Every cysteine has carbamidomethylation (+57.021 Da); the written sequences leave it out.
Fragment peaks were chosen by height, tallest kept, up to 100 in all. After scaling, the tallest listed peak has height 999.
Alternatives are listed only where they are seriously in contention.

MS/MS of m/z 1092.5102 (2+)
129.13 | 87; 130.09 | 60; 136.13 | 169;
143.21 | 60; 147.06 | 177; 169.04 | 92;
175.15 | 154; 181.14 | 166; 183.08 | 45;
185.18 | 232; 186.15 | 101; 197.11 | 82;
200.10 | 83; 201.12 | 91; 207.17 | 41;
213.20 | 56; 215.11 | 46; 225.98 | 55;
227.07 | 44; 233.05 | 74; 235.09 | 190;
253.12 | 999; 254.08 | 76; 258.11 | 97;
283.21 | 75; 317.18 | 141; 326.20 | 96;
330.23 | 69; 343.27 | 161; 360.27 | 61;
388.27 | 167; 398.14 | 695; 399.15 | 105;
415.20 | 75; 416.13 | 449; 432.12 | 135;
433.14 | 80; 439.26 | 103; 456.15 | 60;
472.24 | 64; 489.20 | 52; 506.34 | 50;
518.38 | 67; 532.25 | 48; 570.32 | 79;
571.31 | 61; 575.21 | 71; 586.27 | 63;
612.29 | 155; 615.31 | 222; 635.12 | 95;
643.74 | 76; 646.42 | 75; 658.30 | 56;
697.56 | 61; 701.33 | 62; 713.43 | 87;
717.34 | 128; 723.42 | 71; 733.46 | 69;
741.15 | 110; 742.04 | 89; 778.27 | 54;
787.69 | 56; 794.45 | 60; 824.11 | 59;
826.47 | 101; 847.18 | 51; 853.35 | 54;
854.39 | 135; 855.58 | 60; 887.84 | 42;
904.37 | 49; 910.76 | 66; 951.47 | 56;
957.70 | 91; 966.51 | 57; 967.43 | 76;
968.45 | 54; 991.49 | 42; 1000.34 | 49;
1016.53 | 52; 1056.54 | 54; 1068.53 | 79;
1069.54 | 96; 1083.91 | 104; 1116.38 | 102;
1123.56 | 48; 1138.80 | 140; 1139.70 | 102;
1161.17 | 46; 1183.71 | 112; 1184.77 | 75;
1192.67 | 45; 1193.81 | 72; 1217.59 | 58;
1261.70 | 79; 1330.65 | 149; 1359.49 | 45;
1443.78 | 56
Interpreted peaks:
m/z 147.06: y1
m/z 317.18: y3
m/z 388.27: y4
m/z 646.42: y6
m/z 717.34: y7
m/z 967.43: y9
m/z 1068.53: y10
m/z 1330.65: y12
m/z 1443.78: y13
m/z 966.51: y17 2+
m/z 253.12: b2
m/z 416.13: b3
m/z 612.29: b5
m/z 854.39: b7
m/z 1116.38: b9
m/z 1217.59: b10
m/z 129.13: y1-H2O
m/z 235.09: b2-H2O
m/z 398.14: b3-H2O
m/z 723.42: b6-H2O
m/z 826.47: a7
m/z 713.43: y13-H2O 2+ or a6
m/z 136.13: Imm-Y
m/z 399.15: b3-H2O 13C
m/z 855.58: b7 13C
m/z 968.45: y9 13C
Candidate: HDYPVEIFDTSYAEEAGIK, 99%
Matched intensity: 44%
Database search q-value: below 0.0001
Precursor neutral mass: 2183.006 Da
Order not shown by the fragments: H1-D2, P4-V5, F8-D9, S11-Y12, G17-I18

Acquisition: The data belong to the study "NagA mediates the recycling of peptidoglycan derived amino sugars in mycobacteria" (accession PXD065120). The specimen is from Mycolicibacterium smegmatis. Sample details: material: whole cells; medium: Middlebrook 7H9; time: mid-exponential phase (OD600 0.8); genotype: wild type. Enzymatic digestion was performed using trypsin. Tandem mass spectra were obtained on Orbitrap Fusion. Fragment tolerance: 0.5 m/z.